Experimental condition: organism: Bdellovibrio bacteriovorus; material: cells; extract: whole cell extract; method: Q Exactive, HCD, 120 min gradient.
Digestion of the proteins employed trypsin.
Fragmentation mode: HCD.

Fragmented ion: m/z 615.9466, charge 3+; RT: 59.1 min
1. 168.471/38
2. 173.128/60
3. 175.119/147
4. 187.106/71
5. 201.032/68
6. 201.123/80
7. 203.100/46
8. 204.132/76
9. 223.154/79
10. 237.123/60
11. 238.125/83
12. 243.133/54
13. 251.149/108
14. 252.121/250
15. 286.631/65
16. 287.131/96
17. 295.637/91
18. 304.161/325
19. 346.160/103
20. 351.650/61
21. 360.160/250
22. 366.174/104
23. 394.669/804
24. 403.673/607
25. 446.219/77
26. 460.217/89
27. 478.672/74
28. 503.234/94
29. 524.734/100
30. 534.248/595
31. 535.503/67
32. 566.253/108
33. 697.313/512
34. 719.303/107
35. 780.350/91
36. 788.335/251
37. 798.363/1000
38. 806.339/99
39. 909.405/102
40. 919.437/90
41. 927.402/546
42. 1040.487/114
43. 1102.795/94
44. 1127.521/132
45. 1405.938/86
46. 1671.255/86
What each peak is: y1 +R 175.119, y2 +E 304.161, y4 +TE 534.248, y5 +Y 697.313, y6 +T 798.363, y7 +E 927.402, y8 +L 1040.487, y9 +S 1127.521, b2 +HL 251.149, b3 +D 366.174, b4 +H 503.234, b4 2+ 252.121, b5 2+ +S 295.637, b6 +E 719.303, b6 2+ 360.160, b7 +S 806.339, b7 2+ 403.673, b8 2+ +L 460.217, b9 2+ +E 524.734, y2-NH3 287.131, y6-H2O 780.350, b5-H2O 2+ 286.631, b7-H2O 788.335, b7-H2O 2+ 394.669, b10-H2O 2+ 566.253, a2 223.154, internal-SL-CO 173.128, internal-SL 201.123, internal-LE 243.133
Top candidate: HLDHSESLETYTEER (very strong)
Precursor error: +0.2 ppm
Cleavages seen: 12 of 14
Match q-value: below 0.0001
Taxon: Bdellovibrio bacteriovorus
Measured neutral mass: 1844.818 Da
Stretches of unproven order: H1-L2, T12-E13